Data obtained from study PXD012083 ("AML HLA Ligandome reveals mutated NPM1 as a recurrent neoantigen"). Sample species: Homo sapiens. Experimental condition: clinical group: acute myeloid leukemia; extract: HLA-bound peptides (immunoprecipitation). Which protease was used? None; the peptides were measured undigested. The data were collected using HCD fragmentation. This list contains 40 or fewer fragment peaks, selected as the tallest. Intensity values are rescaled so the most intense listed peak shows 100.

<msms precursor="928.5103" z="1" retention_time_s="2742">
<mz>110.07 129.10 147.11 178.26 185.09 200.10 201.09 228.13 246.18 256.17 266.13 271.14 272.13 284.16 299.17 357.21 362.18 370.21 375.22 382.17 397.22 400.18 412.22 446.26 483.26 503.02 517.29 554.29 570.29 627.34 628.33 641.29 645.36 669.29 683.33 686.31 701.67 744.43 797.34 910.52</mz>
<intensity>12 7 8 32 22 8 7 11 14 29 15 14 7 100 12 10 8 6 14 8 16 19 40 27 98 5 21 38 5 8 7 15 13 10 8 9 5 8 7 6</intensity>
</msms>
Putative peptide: [Acetyl]-AAVQAAEVK
Match confidence: 99%
PTMs: acetylation on the N-terminus | Molecular formula: C40H69N11O14 | Calculated monoisotopic mass: 927.5025 Da | Precursor error: +0.5 ppm | Bond coverage: 7 of 8 | Source protein: Lysine--tRNA ligase (KARS1, Q15046) | Location: 2-10 | Observed mass: 927.503 Da | Order not fixed by the main ion series: A1-A2
Peak annotations: 147.11 is y1; 246.18 is y2; 375.22 is y3; 446.26 is y4; 517.29 is y5; 645.36 is y6; 744.43 is y7; 185.09 is b2; 284.16 is b3; 412.22 is b4; 483.26 is b5; 554.29 is b6; 683.33 is b7; 129.10 is y1-18; 357.21 is y3-18; 627.34 is y6-18; 628.33 is y6-17; 256.17 is a3; 200.10 is internal-QA; 201.09 is internal-AE; 228.13 is internal-VQ; 271.14 is internal-QAA; 272.13 is internal-AAE; 299.17 is internal-AVQ; 370.21 is internal-AVQA; 400.18 is internal-QAAE